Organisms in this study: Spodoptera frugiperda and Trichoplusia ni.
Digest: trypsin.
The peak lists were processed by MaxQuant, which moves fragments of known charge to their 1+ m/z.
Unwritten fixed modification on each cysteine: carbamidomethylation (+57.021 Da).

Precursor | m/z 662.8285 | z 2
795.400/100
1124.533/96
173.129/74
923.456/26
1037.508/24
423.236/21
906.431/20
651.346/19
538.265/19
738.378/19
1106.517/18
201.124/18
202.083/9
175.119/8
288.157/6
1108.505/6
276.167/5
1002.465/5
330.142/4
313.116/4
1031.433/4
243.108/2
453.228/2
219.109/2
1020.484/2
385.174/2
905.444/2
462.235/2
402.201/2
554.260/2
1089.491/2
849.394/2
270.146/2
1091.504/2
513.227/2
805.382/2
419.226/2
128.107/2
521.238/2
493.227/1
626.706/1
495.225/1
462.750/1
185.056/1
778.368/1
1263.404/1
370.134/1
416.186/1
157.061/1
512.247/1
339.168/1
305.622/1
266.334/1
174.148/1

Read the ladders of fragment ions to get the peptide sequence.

The precursor ion at m/z 662.8285 carries charge 2+, so its neutral mass is 1323.642 Da.

y series, reading in from the C-terminus, initial value water plus a proton (19.018):
y1 175.119: +156.101 = R
y2 276.167: +101.048 = T
y3 423.236: +147.069 = F
y4 538.265: +115.029 = D
y5 651.346: +113.081 = L/I
y6 738.378: +87.032 = S
y7 795.400: +57.022 = G
y8 923.456: +128.056 = Q
y9 1037.508: +114.052 = N
y10 1124.533: +87.025 = S
Spacing between the final y ion and MH+: 200.12 = a mass that would fit L/I + S, or T + V

b-ion series, N-terminus onward, starting at 1.007 (a proton):
b2 201.124: +200.117 = a mass that would fit L/I + S, or T + V
b3 288.157: +87.033 = S
b4 402.201: +114.044 = N

That gives <gap 200.117>SNQGSLDFTR; these steps do not settle the rest. L = Leu or Ile.

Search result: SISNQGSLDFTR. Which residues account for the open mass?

Gap 200.117 -> SI (200.116)
Total: 1323.642 Da calculated, 1323.642 Da from the precursor.

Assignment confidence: high
Fragment matches: y1 = 175.12 | y2 = 276.17 | y3 = 423.24 | y4 = 538.27 | y5 = 651.35 | y6 = 738.38 | y7 = 795.40 | y8 = 923.46 | y8(2+) = 462.24 | y9 = 1037.51 | y10 = 1124.53 | b2 = 201.12 | b3 = 288.16 | b4 = 402.20 | y4-17 = 521.24 | y7-17 = 778.37 | y8-18 = 905.44 | y8-17 = 906.43 | y8-18(2+) = 453.23 | y9-17 = 1020.48 | y10-18 = 1106.52 | y10-17(2+) = 554.26 | b3-18 = 270.15 | b4-17 = 385.17 | b5-18 = 512.25 | b5-17 = 513.23 | a2 = 173.13 | SN internal = 202.08 | NQ internal = 243.11 | SNQ internal = 330.14